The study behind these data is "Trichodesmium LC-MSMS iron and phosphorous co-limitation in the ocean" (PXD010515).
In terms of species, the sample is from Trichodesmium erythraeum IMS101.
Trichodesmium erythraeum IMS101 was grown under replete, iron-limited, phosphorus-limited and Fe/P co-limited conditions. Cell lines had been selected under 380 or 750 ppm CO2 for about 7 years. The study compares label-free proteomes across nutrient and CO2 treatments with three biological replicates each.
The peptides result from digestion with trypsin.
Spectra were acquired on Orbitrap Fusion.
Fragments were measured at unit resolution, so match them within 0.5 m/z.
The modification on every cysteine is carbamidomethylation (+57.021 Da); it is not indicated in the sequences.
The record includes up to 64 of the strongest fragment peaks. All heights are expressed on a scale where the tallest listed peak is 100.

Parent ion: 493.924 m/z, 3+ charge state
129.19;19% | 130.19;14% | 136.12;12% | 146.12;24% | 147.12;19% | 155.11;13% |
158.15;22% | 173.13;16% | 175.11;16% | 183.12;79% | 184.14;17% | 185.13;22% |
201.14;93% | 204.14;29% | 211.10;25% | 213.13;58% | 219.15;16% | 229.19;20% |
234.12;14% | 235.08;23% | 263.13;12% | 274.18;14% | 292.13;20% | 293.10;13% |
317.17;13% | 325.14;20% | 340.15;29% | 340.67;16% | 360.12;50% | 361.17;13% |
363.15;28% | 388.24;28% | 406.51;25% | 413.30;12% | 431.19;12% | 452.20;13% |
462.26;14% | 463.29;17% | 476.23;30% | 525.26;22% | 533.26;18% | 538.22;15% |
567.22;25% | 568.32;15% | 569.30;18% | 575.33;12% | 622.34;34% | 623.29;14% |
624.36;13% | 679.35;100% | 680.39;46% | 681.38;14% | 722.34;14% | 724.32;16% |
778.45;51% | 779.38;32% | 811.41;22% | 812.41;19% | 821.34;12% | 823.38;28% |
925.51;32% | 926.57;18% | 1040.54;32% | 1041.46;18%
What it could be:
1) EVNPDFVGPHALGK - 99%
Modifications: none | Molecular formula: C67H102N18O20 | Explained intensity: 46% | Cleavages seen: 12 of 13 | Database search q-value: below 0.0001 | Taxon: Trichodesmium erythraeum | Observed mass: 1478.750 Da | Residues whose order the peaks leave open: E1-V2
Assigned peaks: {"y1": 147.12, "y2": 204.14, "y3": 317.17, "y4": 388.24, "y5": 525.26, "y5^2+": 263.13, "y6": 622.34, "y7": 679.35, "y7^2+": 340.15, "y8": 778.45, "y9": 925.51, "y9^2+": 463.29, "y10": 1040.54, "y11^2+": 569.30, "b2": 229.19, "b2-H2O": 211.10, "b3-H2O": 325.14, "a2": 201.14, "y6 isotope": 623.29, "y7 isotope": 680.39, "y8 isotope": 779.38, "y9 isotope": 926.57, "y10 isotope": 1041.46}